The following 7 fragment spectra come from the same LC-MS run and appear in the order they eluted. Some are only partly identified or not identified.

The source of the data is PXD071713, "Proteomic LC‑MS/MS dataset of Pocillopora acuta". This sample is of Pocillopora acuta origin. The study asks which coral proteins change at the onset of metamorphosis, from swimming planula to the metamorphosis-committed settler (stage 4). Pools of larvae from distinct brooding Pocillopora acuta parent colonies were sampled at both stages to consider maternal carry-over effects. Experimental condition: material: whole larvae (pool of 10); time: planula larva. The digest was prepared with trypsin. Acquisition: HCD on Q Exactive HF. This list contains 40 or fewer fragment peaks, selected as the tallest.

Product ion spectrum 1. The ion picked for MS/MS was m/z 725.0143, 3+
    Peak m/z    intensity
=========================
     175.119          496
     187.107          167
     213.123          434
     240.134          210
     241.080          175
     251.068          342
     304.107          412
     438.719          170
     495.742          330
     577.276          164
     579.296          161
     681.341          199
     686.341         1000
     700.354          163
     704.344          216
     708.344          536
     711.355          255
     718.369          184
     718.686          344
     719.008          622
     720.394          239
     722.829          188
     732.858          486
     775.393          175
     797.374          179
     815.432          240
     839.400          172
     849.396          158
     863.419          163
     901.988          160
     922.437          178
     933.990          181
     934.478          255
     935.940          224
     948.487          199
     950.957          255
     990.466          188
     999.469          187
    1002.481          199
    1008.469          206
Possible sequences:
  DRGLHEPANYYQAYYRR isolated at M+1	almost certain
Modified residues: none | Observed mass: 2172.021 Da (M+1 peak)
Fragment ions: {"175.119": "y1", "732.858": "y11++", "797.374": "y12++", "922.437": "y14++", "950.957": "y15++", "686.341": "y16+++", "579.296": "b5", "708.344": "b6", "438.719": "b8++", "990.466": "b9", "495.742": "b9++", "577.276": "b10++", "722.829": "b12++", "999.469": "b16++", "711.355": "y5-NH3", "839.400": "y6-NH3", "1002.481": "y7-NH3", "718.686": "p-H2O+++", "719.008": "p-NH3+++"}

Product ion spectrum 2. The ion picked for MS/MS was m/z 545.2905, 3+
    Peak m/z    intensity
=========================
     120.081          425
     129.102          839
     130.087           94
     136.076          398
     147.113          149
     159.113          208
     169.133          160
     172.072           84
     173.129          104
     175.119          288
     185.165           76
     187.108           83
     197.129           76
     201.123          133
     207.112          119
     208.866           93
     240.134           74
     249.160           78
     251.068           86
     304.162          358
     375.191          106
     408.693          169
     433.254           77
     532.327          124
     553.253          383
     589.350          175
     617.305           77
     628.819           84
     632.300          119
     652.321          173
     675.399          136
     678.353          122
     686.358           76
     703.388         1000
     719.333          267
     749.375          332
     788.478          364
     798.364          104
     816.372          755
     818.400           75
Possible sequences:
  RIYVGNLPSNVDER isolated at M+2	almost certain
Modified residues: none | Observed mass: 1632.850 Da (M+2 peak)
Fragment ions: {"175.119": "y1", "304.162": "y2", "632.300": "y5", "719.333": "y6", "816.372": "y7", "408.693": "y7++", "433.254": "b3", "532.327": "b4", "589.350": "b5", "703.388": "b6", "798.364": "y7-H2O", "686.358": "b6-NH3", "172.072": "internal GN", "136.076": "immonium Y"}

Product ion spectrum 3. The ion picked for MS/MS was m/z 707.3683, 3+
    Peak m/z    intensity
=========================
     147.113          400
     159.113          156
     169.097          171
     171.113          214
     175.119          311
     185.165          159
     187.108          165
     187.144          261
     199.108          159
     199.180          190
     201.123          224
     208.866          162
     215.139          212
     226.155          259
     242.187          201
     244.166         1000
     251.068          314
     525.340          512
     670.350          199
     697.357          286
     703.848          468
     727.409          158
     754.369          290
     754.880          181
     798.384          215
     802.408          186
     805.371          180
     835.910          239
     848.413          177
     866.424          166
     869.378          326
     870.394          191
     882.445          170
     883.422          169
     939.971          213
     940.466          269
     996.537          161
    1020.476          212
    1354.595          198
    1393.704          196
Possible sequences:
  IKEEQVPHYNIEDPALPK	highly likely
Modified residues: none | Observed mass: 2119.083 Da
Fragment ions: {"147.113": "y1", "244.166": "y2", "525.340": "y5", "996.537": "y9", "1393.704": "y12", "697.357": "y12++", "939.971": "y16++", "242.187": "b2", "727.409": "b6", "798.384": "b13++", "882.445": "b15++", "226.155": "y2-H2O", "802.408": "y14-NH3++", "866.424": "y15-H2O++", "940.466": "y16++ iso1"}

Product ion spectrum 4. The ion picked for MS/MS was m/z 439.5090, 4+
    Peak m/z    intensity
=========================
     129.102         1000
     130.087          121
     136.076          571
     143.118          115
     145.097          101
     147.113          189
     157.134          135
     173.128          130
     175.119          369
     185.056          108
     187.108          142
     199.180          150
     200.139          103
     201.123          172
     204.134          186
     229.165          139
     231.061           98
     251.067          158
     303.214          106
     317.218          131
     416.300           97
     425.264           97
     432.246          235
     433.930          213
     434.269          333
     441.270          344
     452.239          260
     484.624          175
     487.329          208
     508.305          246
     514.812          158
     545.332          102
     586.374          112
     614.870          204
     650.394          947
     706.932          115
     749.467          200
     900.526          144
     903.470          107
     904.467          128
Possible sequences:
  NN[+0.9840]IIASLKADKVALQR	more likely than not
  N[+0.9840]NIIASLKADKVALQR	less likely
  IKKPDLTAVNELDLGK isolated at M+1	less likely
Source protein: Uncharacterized protein (pdam_00001018, A0A3M6T619) | Observed mass: 1754.007 Da
Fragment ions for the leading candidate: {"175.119": "y1", "586.374": "y5", "900.526": "y8", "514.812": "y9++", "614.870": "y11++", "650.394": "y12++", "433.930": "y12+++", "706.932": "y13++"}

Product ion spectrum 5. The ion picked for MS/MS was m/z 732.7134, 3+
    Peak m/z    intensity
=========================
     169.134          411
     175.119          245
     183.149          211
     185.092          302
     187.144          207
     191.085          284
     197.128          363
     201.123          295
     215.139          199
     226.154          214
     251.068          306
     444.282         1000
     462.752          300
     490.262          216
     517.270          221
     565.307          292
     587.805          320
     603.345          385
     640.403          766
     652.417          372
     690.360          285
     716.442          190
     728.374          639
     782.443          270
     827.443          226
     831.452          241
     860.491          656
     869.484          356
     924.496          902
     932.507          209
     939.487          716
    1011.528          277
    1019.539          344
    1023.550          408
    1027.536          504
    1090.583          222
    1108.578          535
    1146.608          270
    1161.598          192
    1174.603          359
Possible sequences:
  SMPKINSLESPSPVYSFVGR isolated at M+1	highly likely
Modified residues: none | Source protein: Uncharacterized protein (PMEA_00008413, A0AAU9WNB8) | Observed mass: 2195.118 Da (M+1 peak)
Fragment ions: {"175.119": "y1", "565.307": "y5", "728.374": "y6", "827.443": "y7", "924.496": "y8", "462.752": "y8++", "1011.528": "y9", "1108.578": "y10", "191.085": "a2"}

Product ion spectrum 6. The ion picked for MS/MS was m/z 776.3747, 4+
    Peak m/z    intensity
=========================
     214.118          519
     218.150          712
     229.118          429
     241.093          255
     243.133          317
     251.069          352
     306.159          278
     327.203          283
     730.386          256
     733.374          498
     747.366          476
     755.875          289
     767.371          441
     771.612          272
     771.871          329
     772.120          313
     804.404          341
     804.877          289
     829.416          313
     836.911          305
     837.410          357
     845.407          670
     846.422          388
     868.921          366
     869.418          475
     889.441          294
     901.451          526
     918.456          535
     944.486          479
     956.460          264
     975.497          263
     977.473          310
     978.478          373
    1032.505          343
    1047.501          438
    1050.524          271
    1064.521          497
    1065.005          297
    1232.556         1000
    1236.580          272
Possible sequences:
  NGSLEDHIEQLKQDLSQSEM[+15.9949]RAEVEAK isolated at M+2	about even
  N[+0.9840]GSLEDHIEQLKQDLSQSEM[+15.9949]RAEVEAK isolated at M+1	less likely
A deamidated peptide is hard to tell from a heavier isotope of the unmodified one.
Observed mass: 3101.470 Da (M+2 peak)
Fragment ions for the leading candidate: {"218.150": "y2", "747.366": "y13++", "804.877": "y14++", "868.921": "y15++", "1236.580": "b11", "836.911": "y15-CH4SO++", "241.093": "b3-H2O", "771.612": "p-NH3++++", "837.410": "y15-CH4SO++ iso1", "869.418": "y15++ iso1"}

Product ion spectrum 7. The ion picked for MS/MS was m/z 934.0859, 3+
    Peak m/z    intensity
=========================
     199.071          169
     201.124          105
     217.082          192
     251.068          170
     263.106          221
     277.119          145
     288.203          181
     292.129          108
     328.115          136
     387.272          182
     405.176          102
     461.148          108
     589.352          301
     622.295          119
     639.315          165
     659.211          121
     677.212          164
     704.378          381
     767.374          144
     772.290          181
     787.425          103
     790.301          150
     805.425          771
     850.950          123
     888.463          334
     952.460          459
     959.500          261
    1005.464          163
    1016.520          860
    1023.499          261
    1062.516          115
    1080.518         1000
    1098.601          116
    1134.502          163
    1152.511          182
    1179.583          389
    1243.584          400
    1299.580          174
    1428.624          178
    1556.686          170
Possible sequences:
  DTEDDTLKSFFEQYGAM[+15.9949]TDCVVIR isolated at M+1	highly likely
Observed mass: 2799.236 Da (M+1 peak)
Fragment ions: {"288.203": "y2", "387.272": "y3", "589.352": "y5", "704.378": "y6", "805.425": "y7", "952.460": "y8", "1023.499": "y9", "1080.518": "y10", "1243.584": "y11", "622.295": "y11++", "1005.464": "y17++", "217.082": "b2", "461.148": "b4", "790.301": "b7", "1152.511": "b10", "1299.580": "b11", "1428.624": "b12", "1556.686": "b13", "787.425": "y7-H2O", "888.463": "y8-CH4SO", "959.500": "y9-CH4SO", "1016.520": "y10-CH4SO", "1062.516": "y10-H2O", "1179.583": "y11-CH4SO", "199.071": "b2-H2O", "328.115": "b3-H2O", "659.211": "b6-H2O", "772.290": "b7-H2O", "1134.502": "b10-H2O", "277.119": "internal FE", "292.129": "internal QY", "405.176": "internal FEQ"}